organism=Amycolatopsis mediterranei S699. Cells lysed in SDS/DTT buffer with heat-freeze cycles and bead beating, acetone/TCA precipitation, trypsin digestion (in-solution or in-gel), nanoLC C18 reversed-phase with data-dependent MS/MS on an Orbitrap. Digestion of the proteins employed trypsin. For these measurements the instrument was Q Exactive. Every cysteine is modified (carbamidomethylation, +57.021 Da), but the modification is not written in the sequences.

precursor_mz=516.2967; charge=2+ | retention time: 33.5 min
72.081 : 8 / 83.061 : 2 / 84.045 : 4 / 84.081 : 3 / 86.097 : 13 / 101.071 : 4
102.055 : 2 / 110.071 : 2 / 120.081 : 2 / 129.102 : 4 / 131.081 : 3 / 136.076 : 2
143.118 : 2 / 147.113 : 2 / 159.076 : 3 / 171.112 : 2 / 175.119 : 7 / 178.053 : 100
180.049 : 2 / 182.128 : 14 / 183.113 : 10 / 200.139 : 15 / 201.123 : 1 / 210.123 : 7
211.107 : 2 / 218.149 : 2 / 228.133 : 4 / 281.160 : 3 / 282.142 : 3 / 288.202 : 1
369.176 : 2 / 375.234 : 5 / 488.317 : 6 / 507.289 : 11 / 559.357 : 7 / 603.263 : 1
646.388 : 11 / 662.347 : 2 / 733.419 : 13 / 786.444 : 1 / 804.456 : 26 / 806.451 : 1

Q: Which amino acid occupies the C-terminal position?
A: Arginine, i.e. R.

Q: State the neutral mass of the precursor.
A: Result 1030.579 Da; calc: (m/z − 1.00728) × 2.

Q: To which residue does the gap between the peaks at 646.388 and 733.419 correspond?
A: The separation is 87.031, consistent with serine (S) at residue mass 87.032.

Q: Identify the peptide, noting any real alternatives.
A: QVASSALSLR (firm)

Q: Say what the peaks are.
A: y8 804.456, a2 200.139, y7 733.419, immonium L/I 86.097, y6 646.388, parent-H2O++ 507.289, internal LS-H2O 183.113, immonium V 72.081, b2-H2O 210.123, y5 559.357, y1 175.119, y4 488.317, y3 375.234, b2 228.133, immonium Q-NH3 84.045, a1 101.071, b3-H2O 281.160, internal AS-CO 131.081, b3-NH3 282.142, internal AS 159.076, b4-NH3 369.176, internal VA 171.112, internal VA-CO 143.118, b2-NH3 211.107, y8-H2O 786.444, internal LS 201.123, y2 288.202

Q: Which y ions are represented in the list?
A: y1, y2, y3, y4, y5, y6, y7 and y8.

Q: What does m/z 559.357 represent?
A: The ion y5 accounts for m/z 559.357: the last 5 residues (ALSLR), charge 1+.